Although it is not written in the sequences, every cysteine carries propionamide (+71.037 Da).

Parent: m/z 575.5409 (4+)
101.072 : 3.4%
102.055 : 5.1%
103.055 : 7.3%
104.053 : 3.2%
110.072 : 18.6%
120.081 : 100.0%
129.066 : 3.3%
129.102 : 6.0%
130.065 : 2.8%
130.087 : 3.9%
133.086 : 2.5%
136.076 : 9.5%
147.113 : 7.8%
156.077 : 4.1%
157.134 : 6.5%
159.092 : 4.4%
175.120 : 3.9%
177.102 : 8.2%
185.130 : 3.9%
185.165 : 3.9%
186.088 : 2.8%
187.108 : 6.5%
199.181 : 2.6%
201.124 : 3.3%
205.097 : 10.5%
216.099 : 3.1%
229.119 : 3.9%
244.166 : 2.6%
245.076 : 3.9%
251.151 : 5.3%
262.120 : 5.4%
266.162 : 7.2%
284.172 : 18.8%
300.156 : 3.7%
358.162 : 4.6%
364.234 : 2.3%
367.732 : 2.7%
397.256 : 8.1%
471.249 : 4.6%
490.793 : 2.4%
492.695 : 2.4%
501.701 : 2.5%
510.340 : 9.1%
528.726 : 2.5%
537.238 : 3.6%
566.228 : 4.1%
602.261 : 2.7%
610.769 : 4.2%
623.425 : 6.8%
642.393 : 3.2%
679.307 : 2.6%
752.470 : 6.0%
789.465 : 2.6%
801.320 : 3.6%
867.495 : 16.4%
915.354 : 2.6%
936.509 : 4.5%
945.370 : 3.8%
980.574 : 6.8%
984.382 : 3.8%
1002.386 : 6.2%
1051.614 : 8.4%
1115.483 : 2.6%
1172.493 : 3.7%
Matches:
1. FGGADSEHFNSVALDEILLHK | 0.99
PTMs: none
Formula: C103H155N27O33
Backbone bonds with an ion: 12 of 20
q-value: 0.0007
Neutral mass: 2298.134 Da
Residues the ladder does not order: F1-G2, A4-H8, F9-V12
What each peak is:
101.072: int(GA-CO)
102.055: imm(E)
110.072: imm(H)
120.081: imm(F)
129.066: int(GA)
129.102: y1-H2O
130.087: y1-NH3
147.113: y1
157.134: int(AL-CO)
177.102: a2
185.130: int(AL)
186.088: int(GGA)
187.108: int(SV)
201.124: int(LD-CO)
205.097: b2
229.119: int(LD)
245.076: int(DE)
251.151: int(LH)
262.120: b3
266.162: y2-H2O
284.172: y2
300.156: int(ALD)
358.162: int(LDE)
364.234: int(LLH)
367.732: y6-H2O^2
397.256: y3
471.249: int(LDEI)
490.793: y8^2
510.340: y4
566.228: b11-H2O^2
623.425: y5
752.470: y6
801.320: b8
867.495: y7
980.574: y8
1051.614: y9

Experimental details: Peptides were produced with trypsin as the protease. The instrument in this experiment was Q Exactive.